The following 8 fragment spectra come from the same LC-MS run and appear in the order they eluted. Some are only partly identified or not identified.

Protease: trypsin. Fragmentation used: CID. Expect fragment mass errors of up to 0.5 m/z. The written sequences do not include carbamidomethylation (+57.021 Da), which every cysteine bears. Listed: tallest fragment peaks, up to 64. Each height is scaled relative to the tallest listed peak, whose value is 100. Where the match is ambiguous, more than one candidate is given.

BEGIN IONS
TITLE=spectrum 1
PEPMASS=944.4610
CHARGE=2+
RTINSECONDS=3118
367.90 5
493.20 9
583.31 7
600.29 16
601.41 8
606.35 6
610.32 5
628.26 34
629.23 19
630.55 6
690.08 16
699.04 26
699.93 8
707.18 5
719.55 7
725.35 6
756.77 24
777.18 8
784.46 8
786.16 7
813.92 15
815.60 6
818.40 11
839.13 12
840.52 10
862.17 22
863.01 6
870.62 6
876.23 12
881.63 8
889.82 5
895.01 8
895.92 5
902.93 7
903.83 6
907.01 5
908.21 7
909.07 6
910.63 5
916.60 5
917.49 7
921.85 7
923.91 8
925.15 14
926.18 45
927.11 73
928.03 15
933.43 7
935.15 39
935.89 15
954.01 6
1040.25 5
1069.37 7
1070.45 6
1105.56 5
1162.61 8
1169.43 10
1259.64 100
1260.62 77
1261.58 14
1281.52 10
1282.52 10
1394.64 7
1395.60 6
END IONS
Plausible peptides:
* FLDDHPGGDDVLLSSTAK at M+1 (confident, 99%)
PTMs: none; Formula: C82H127N21O30; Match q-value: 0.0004
What each peak is: 493.20: y5, 606.35: y6, 818.40: y8, 933.43: y9, 1105.56: y11, 1162.61: y12, 1259.64: y13, 699.04: y14++, 813.92: y16++, 628.26: b5, 725.35: b6, 1069.37: b10, 1281.52: b12, 1394.64: b13, 610.32: b5-H2O, 707.18: b6-H2O, 600.29: a5, 935.15: precursor-H2O++, 935.89: precursor-NH3++, 629.23: b5 isotope, 1260.62: y13 isotope, 1282.52: b12 isotope, 1395.60: b13 isotope

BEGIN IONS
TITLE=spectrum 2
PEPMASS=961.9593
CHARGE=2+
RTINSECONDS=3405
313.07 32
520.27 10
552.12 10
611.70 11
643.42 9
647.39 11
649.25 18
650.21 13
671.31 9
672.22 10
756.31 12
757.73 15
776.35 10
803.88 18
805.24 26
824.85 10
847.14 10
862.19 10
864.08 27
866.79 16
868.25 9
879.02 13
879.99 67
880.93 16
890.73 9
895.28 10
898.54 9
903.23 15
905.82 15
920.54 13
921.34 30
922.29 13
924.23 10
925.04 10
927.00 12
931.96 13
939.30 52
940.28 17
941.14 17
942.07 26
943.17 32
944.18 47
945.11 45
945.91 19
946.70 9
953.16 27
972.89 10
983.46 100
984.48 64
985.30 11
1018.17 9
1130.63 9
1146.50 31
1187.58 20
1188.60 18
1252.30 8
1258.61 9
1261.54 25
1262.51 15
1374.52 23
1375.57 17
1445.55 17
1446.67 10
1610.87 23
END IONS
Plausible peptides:
* SIDGGASFGFPNTPEQAAR at M+1 (leaning, 70%)
What each peak is: 671.31: y6, 983.46: y9, 1130.63: y10, 1187.58: y11, 803.88: y16++, 939.30: b10, 921.34: b10-H2O, 922.29: b10-H2O isotope, 940.28: b10 isotope, 984.48: y9 isotope, 1188.60: y11 isotope

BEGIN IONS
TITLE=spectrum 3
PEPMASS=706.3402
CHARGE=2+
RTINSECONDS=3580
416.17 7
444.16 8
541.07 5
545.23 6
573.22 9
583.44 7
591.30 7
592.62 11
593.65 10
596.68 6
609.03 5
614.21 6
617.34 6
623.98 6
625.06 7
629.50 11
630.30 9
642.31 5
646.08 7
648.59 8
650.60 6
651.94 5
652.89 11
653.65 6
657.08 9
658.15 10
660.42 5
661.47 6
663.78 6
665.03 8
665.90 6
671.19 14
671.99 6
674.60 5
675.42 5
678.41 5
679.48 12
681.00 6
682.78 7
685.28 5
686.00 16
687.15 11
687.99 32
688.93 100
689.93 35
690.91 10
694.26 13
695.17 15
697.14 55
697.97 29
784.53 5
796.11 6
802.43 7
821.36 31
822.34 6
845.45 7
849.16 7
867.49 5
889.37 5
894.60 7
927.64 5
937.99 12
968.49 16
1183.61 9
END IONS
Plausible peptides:
* DINTFYLEN[Deamidated]GPK (fairly confident, 95%)
PTMs: deamidation on N9; Formula: C64H94N14O22; Precursor error: -0.6 ppm; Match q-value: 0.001
What each peak is: 545.23: y5, 658.15: y6, 821.36: y7, 968.49: y8, 1183.61: y10, 592.62: y10++, 444.16: b4, 591.30: b5, 867.49: b7, 573.22: b5-H2O, 697.14: precursor-H2O++, 822.34: y7 isotope

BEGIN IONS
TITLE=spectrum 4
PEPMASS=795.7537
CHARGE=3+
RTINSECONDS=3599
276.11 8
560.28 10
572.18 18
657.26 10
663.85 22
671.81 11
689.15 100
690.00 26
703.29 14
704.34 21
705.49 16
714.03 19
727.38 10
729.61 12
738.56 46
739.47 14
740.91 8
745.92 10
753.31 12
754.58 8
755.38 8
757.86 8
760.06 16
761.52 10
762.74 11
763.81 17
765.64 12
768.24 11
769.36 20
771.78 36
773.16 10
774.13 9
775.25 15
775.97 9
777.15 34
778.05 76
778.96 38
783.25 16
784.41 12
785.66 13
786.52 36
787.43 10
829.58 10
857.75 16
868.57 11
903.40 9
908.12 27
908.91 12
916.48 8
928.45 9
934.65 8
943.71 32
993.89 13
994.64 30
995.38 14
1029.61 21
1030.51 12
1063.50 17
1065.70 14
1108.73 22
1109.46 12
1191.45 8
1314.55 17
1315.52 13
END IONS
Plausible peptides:
* APSAATATGFLTVHVQEQSELVK at M+1 (fairly confident, 90%)
PTMs: none; Formula: C105H170N28O35; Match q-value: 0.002
What each peak is: 703.29: y6, 755.38: y13++, 857.75: y15++, 572.18: y15+++, 908.12: y16++, 943.71: y17++, 993.89: y18++, 1029.61: y19++, 1108.73: y21++, 771.78: y22+++, 663.85: b14++, 777.15: b16++

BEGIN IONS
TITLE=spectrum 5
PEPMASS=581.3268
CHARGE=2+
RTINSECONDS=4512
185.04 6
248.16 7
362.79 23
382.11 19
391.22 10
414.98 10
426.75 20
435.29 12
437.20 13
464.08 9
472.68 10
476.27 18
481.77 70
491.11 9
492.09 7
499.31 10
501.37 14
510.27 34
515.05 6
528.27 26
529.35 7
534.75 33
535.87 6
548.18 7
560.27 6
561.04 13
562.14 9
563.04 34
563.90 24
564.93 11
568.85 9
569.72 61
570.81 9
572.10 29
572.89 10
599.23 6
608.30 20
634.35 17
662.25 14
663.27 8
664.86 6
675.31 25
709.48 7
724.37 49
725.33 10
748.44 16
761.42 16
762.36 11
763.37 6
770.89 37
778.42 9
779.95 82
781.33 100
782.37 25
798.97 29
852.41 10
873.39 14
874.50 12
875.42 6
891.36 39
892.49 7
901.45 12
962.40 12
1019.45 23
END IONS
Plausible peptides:
* DGNLVNIFLR at M+1 (fairly confident, 85%)
PTMs: none; Formula: C52H85N15O15; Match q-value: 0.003
What each peak is: 435.29: y3, 548.18: y4, 662.25: y5, 761.42: y6, 499.31: b5, 873.39: b8, 382.11: b4-H2O, 709.48: b7-NH3, 572.10: precursor-H2O++

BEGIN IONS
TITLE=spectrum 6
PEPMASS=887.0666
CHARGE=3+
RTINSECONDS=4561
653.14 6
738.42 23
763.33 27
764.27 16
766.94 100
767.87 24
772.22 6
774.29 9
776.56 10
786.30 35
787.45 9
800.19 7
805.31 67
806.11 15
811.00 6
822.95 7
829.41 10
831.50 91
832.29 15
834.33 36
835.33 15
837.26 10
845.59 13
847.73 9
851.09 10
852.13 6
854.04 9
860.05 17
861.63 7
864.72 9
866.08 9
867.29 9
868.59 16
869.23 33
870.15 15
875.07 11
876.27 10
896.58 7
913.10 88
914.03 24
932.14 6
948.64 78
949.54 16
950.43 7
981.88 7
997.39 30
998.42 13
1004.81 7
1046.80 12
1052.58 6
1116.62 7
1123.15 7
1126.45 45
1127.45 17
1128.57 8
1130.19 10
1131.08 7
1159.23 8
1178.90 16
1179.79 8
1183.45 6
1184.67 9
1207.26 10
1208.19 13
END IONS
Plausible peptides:
* LEEDYIAYEGPDFNDLDENLQR at M+1 (fairly confident, 90%)
PTMs: none; Formula: C116H168N28O44; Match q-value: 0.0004
What each peak is: 774.29: y6, 1116.62: y9, 738.42: y12++, 766.94: y13++, 831.50: y14++, 913.10: y15++, 948.64: y16++, 763.33: b6, 834.33: b7, 997.39: b8, 1126.45: b9, 1183.45: b10, 764.27: b6 isotope, 835.33: b7 isotope, 998.42: b8 isotope, 1127.45: b9 isotope

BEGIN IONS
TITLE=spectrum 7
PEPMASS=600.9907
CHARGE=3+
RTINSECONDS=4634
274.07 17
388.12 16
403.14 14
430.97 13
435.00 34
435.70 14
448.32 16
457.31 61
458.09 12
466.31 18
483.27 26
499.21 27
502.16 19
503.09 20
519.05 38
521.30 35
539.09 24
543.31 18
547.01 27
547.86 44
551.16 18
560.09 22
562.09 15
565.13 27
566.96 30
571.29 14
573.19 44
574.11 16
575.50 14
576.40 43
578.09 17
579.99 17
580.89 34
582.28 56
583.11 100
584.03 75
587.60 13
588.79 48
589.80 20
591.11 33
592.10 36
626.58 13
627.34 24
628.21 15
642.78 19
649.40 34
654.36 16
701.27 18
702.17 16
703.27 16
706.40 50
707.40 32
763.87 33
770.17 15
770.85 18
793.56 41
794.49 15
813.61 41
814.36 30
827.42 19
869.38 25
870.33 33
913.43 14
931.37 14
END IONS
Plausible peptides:
* TLTSLSGVTAYGFDLVR at M+1 (confident, 99%)
PTMs: none; Formula: C81H130N20O26; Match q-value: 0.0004
What each peak is: 274.07: y2, 502.16: y4, 649.40: y5, 706.40: y6, 869.38: y7, 521.30: y9++, 642.78: y12++, 793.56: y15++, 403.14: b4, 430.97: b9++, 931.37: b10, 466.31: b10++, 547.86: b11++, 576.40: b12++, 763.87: b15++, 813.61: b16++, 457.31: b10-H2O++

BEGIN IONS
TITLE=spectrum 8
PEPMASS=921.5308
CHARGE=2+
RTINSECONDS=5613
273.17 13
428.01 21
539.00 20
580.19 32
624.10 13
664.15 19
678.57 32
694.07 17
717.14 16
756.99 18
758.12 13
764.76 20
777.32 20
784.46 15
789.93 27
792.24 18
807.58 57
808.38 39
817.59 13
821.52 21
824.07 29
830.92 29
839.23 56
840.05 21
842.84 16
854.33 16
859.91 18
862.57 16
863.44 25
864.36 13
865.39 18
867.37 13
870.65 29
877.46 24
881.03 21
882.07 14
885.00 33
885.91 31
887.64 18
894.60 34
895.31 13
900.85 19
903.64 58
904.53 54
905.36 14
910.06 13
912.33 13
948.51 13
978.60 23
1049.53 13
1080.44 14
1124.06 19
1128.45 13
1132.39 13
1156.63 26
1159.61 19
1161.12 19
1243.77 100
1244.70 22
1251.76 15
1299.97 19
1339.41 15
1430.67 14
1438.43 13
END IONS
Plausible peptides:
* IIVSGGAPLAVAVEEFLR at M+1 (tentative, 60%)
What each peak is: 792.24: y6, 863.44: y7, 1243.77: y11, 978.60: b11, 1049.53: b12, 580.19: b7-H2O, 912.33: precursor-H2O++, 864.36: y7 isotope, 1244.70: y11 isotope